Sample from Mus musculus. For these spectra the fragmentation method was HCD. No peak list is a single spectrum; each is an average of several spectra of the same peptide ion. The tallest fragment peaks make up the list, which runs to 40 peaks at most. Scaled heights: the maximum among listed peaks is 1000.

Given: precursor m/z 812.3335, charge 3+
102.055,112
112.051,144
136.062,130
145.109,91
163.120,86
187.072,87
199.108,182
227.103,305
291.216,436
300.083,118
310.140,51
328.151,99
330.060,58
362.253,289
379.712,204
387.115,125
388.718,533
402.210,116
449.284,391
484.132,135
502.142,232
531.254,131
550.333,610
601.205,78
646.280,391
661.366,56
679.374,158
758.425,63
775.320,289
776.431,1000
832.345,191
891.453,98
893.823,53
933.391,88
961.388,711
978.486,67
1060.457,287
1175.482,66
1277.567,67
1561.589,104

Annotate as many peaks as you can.
| m/z | ion |
|---|---|
| 102.055 | immonium E |
| 145.109 | tag ion |
| 187.072 | int(GE) |
| 199.108 | int(PE-CO) |
| 227.103 | int(PE) |
| 291.216 | y1 |
| 310.140 | int(PET-H2O) |
| 328.151 | int(PET) |
| 362.253 | y2 |
| 379.712 | y6-H2O 2+ |
| 388.718 | y6 2+ |
| 402.210 | b3 |
| 449.284 | y3 |
| 531.254 | b4 |
| 550.333 | y4 |
| 646.280 | b5 |
| 661.366 | y5-H2O |
| 679.374 | y5 |
| 775.320 | b6 |
| 776.431 | y6 |
| 832.345 | b7 |
| 891.453 | y7 |
| 933.391 | a8 |
| 961.388 | b8 |
| 978.486 | y8 |
| 1060.457 | b9 |
| 1175.482 | b10 |
| 1277.567 | y11-H3PO4 |
| 1561.589 | b14-H3PO4 |

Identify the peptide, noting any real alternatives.
[+144.1021]-AGEEDEGEVDS[+79.9663]DSDPETSAK[+144.1021] (0.85); alternatively [+144.1021]-AGEEDEGEVDSDS[+79.9663]DPETSAK[+144.1021] (0.15)

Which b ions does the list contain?
b3, b4, b5, b6, b7, b8, b9 and b10.

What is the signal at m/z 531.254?
The identity of the m/z 531.254 peak is b4: the first 4 residues (AGEE), charge 1+.

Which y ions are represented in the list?
y1, y2, y3, y4, y5, y6, y7 and y8.